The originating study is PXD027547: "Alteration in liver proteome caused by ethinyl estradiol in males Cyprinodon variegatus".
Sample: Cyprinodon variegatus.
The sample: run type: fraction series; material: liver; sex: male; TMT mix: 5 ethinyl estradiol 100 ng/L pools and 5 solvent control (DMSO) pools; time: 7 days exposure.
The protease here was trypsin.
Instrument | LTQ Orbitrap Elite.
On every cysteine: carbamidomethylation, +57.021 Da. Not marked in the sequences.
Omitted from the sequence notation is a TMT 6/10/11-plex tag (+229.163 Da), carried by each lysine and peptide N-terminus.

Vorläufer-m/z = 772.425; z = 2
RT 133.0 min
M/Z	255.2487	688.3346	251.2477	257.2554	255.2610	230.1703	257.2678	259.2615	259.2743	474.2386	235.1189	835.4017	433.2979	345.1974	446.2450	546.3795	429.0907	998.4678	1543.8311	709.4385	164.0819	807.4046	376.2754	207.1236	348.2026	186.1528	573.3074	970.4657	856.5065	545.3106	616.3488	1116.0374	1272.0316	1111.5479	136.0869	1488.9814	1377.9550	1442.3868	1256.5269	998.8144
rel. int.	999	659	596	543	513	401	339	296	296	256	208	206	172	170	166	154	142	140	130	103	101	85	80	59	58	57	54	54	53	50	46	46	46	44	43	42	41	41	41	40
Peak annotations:
- b4, 688.3346
- intact tag, 230.1703
- b2, 474.2386
- b5, 835.4017
- y2, 433.2979
- b1, 345.1974
- a2, 446.2450
- y3, 546.3795
- b6, 998.4678
- precursor, 1543.8311
- y4, 709.4385
- a5, 807.4046
- y1, 376.2754
- b3, 573.3074
- a6, 970.4657
- y5, 856.5065
- a3, 545.3106
- b7, 1111.5479
Candidates: {"DEVDFYLGK": "almost certain, 99%"}
Modified residues: only the fixed ones
Intensity explained: 39%
Backbone bonds with an ion: 8 of 8
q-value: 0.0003
Protein: Large ribosomal subunit protein eL33 (A0A3Q2G7M4)
Organism: Cyprinodon variegatus
Stretches of unproven order: none